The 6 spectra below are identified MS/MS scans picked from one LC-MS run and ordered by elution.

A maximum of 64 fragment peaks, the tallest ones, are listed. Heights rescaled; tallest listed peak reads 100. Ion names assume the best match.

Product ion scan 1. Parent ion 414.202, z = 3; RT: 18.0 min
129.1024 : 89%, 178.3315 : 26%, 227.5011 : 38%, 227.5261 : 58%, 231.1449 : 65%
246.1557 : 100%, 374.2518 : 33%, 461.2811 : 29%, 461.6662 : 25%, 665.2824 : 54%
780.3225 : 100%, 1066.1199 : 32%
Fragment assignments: {"y(2)": 246.1557, "y(3)": 374.2518, "y(4)": 461.2811, "y(4)^2": 231.1449, "b(5)": 665.2824, "b(6)": 780.3225}
Likeliest peptide: TRYEDDSKAR (confidence 90%)
Theoretical neutral mass: 1239.5844 Da
Share of listed intensity explained: 59%
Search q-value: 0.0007
Protein match: Mitochondrial inner membrane protease ATP23 (ATP23, P53722)
Location: 31-40
Organism: Saccharomyces cerevisiae

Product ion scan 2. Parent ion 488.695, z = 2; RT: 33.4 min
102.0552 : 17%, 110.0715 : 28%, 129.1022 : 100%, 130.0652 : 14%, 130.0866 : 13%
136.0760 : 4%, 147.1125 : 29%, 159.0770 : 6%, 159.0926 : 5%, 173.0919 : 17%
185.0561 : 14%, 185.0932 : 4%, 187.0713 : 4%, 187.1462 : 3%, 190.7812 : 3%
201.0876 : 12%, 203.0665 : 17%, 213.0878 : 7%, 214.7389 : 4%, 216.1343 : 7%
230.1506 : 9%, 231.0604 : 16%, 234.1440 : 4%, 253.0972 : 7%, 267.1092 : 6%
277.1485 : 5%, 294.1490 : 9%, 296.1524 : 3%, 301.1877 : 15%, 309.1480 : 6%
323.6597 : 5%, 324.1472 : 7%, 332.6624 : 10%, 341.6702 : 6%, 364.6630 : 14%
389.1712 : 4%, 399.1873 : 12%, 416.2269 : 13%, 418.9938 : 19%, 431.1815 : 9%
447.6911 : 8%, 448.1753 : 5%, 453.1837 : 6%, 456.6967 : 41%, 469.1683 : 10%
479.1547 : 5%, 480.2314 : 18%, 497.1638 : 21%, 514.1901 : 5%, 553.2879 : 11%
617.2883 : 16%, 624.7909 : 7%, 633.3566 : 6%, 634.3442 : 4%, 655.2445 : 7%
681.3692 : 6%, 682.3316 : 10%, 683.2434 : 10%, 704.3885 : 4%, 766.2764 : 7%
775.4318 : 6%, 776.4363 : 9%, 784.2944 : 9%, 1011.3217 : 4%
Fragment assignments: {"y(1)": 147.1125, "y(2)": 294.1490, "y(3)": 480.2314, "y(4)": 617.2883, "y(4)^2": 309.1480, "y(6)^2": 431.1815, "b(2)": 231.0604, "b(4)": 497.1638, "b(5)": 683.2434, "y(1)-H2O": 129.1022, "y(1)-NH3": 130.0866, "y(2)-CH4SO": 230.1506, "y(3)-CH4SO": 416.2269, "y(4)-CH4SO": 553.2879, "y(4)-CH4SO^2": 277.1485, "y(5)-CH4SO": 682.3316, "y(5)-H2O^2": 364.6630, "b(4)-H2O": 479.1547, "b(6)-CH4SO": 766.2764, "a(2)": 203.0665, "a(4)": 469.1683, "a(5)": 655.2445, "prec-CH4SO^2": 456.6967, "imm(E)": 102.0552, "imm(H)": 110.0715, "imm(W)": 159.0926}
Likeliest peptide: DDEHWM(ox)K (confidence 99%)
Theoretical neutral mass: 975.3756 Da
Share of listed intensity explained: 61%
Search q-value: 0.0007
Protein match: Succinate dehydrogenase [ubiquinone] flavoprotein subunit, mitochondrial (SDH1, Q00711)
Location: 594-600
Organism: Saccharomyces cerevisiae

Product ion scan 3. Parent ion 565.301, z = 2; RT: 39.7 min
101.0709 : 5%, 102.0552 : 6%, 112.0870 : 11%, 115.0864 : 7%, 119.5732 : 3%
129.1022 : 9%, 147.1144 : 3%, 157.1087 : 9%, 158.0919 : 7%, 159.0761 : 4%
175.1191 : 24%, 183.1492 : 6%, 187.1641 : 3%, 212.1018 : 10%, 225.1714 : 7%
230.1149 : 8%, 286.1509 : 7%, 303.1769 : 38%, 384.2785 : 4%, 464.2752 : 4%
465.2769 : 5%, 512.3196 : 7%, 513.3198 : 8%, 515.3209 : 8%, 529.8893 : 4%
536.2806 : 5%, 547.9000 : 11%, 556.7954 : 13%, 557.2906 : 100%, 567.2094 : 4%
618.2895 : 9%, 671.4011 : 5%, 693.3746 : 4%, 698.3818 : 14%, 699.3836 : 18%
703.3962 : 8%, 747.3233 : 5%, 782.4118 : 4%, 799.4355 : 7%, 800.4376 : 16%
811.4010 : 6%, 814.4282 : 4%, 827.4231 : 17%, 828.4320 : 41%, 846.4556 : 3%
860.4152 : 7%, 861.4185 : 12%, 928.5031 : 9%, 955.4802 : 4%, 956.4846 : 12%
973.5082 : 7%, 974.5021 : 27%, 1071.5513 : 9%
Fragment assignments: {"y(1)": 175.1191, "y(2)": 303.1769, "y(5)": 618.2895, "y(6)": 747.3233, "y(7)": 860.4152, "y(8)": 973.5082, "b(4)": 512.3196, "b(6)": 698.3818, "b(7)": 827.4231, "b(8)": 955.4802, "y(1)-H2O": 157.1087, "y(1)-NH3": 158.0919, "y(2)-NH3": 286.1509, "y(8)-NH3": 956.4846, "a(7)": 799.4355, "prec-NH3^2": 556.7954, "imm(Q)": 101.0709, "imm(E)": 102.0552, "imm(R-NH3)": 112.0870}
Likeliest peptide: RLLEGEEQR (confidence 99%)
Theoretical neutral mass: 1128.5887 Da
Share of listed intensity explained: 35%
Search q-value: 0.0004

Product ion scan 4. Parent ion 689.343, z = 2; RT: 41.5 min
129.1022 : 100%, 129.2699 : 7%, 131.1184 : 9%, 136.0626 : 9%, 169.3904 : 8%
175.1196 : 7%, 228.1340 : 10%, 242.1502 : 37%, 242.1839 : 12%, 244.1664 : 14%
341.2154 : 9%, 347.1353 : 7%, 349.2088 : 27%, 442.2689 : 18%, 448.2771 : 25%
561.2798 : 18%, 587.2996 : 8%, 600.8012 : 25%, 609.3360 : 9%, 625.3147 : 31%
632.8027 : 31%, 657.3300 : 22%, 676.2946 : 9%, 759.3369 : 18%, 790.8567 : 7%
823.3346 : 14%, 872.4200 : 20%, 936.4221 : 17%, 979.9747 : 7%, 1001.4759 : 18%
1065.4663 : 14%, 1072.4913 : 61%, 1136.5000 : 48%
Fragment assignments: {"y(1)": 175.1196, "y(5)": 561.2798, "y(6)": 676.2946, "y(7)": 823.3346, "y(8)": 936.4221, "y(9)": 1065.4663, "y(10)": 1136.5000, "y(11)^2": 632.8027, "b(2)": 242.1839, "b(4)": 442.2689, "y(7)-CH4SO": 759.3369, "y(8)-CH4SO": 872.4200, "y(11)-CH4SO^2": 600.8012, "b(10)-NH3": 1072.4913}
Likeliest peptide: LKAELM(ox)DQSGNR (confidence 99%)
Theoretical neutral mass: 1376.6718 Da
Share of listed intensity explained: 46%
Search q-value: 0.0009
Protein match: Uncharacterized mitochondrial membrane protein FMP10 (FMP10, P40098)
Location: 213-224
Organism: Saccharomyces cerevisiae

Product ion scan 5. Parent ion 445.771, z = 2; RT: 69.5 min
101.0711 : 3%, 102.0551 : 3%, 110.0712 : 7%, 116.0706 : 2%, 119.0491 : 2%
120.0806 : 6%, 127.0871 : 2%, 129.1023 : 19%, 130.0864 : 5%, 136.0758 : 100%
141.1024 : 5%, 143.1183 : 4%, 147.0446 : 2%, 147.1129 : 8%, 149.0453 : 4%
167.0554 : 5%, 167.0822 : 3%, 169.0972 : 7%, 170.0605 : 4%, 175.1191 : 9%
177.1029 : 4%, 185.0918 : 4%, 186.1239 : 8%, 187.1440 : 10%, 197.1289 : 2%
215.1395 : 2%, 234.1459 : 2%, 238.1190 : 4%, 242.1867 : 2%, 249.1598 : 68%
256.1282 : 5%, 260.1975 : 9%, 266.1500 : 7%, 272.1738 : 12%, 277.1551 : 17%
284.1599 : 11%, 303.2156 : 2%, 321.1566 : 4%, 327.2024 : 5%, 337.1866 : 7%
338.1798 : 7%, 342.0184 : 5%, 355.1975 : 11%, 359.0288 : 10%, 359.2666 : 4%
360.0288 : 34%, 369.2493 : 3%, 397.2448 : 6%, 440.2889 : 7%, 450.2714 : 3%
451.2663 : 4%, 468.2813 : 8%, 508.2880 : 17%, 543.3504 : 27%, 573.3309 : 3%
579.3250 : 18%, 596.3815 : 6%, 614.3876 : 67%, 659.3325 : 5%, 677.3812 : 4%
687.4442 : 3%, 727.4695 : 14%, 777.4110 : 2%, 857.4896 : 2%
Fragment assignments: {"y(1)": 147.1129, "y(2)": 260.1975, "y(3)": 359.2666, "y(5)": 543.3504, "y(6)": 614.3876, "y(7)": 727.4695, "b(2)": 277.1551, "y(1)-H2O": 129.1023, "y(1)-NH3": 130.0864, "y(2)-H2O": 242.1867, "y(4)-NH3^2": 215.1395, "y(6)-H2O": 596.3815, "a(2)": 249.1598, "int. AP-CO": 141.1024, "int. PS-H2O": 167.0822, "int. AP": 169.0972, "int. PS": 185.0918, "int. APS-H2O": 238.1190, "int. APS": 256.1282, "int. PSV-H2O": 266.1500, "int. PSV": 284.1599, "int. APSV": 355.1975, "int. PSVI": 397.2448, "imm(Y)": 136.0758}
Likeliest peptide: YIAPSVIK (confidence 99%)
Theoretical neutral mass: 889.5273 Da
Share of listed intensity explained: 63%
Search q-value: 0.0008
Protein match: Pentamidine resistance factor, mitochondrial (PNT1, P38969)
Location: 11-18
Organism: Saccharomyces cerevisiae

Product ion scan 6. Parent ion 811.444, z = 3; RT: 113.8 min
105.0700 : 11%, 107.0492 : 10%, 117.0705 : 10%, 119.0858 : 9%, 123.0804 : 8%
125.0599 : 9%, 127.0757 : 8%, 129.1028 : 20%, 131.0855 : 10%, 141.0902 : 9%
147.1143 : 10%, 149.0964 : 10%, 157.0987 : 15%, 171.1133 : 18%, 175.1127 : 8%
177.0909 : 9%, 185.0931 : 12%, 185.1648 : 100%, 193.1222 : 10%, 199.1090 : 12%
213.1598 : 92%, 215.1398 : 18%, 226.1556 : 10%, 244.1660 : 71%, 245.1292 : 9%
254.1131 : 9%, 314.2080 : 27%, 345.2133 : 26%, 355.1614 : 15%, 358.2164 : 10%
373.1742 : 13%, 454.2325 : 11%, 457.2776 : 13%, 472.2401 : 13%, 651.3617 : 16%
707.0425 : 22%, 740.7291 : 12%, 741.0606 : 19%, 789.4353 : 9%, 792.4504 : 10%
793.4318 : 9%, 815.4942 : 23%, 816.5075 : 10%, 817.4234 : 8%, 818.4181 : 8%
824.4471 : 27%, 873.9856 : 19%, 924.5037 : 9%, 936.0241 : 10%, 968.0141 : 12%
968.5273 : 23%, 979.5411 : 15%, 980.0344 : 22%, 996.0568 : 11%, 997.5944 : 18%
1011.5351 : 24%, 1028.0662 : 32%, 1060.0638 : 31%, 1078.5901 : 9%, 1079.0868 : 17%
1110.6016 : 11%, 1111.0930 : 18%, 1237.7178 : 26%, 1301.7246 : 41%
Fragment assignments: {"y(1)": 147.1143, "y(2)": 244.1660, "y(3)": 345.2133, "y(7)": 815.4942, "y(11)": 1301.7246, "y(11)^2": 651.3617, "y(14)^2": 824.4471, "y(15)^2": 873.9856, "y(16)^2": 924.5037, "y(17)^2": 968.0141, "y(18)^2": 1011.5351, "y(19)^2": 1060.0638, "y(19)^3": 707.0425, "y(20)^2": 1110.6016, "y(20)^3": 740.7291, "b(2)": 213.1598, "b(3)": 314.2080, "y(1)-H2O": 129.1028, "y(2)-H2O": 226.1556, "y(11)-CH4SO": 1237.7178, "y(14)-CH4SO^2": 792.4504, "y(17)-CH4SO^2": 936.0241, "y(18)-CH4SO^2": 979.5411, "y(19)-CH4SO^2": 1028.0662, "y(20)-CH4SO^2": 1078.5901, "a(2)": 185.1648, "int. PS-CO": 157.0987, "int. VA": 171.1133, "int. PS": 185.0931, "int. TP": 199.1090, "int. IT": 215.1398, "int. PF": 245.1292, "int. TPSS": 373.1742, "int. PSSTV": 472.2401, "y(20)^3+i": 741.0606, "y(18)-CH4SO^2+i": 980.0344, "y(20)-CH4SO^2+i": 1079.0868}
Likeliest peptide: VITPSSTVAM(ox)KPM(ox)ELPFIITPK (confidence 99%)
Theoretical neutral mass: 2431.3106 Da
Share of listed intensity explained: 75%
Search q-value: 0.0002
Protein match: Carnitine O-acetyltransferase, mitochondrial (CAT2, P32796)
Location: 409-430
Organism: Saccharomyces cerevisiae

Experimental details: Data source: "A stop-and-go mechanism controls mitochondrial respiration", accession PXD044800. This one is from Saccharomyces cerevisiae. Experimental condition: material: mitochondria. Enzyme: trypsin. Mass spectrometer: Orbitrap Exploris 480.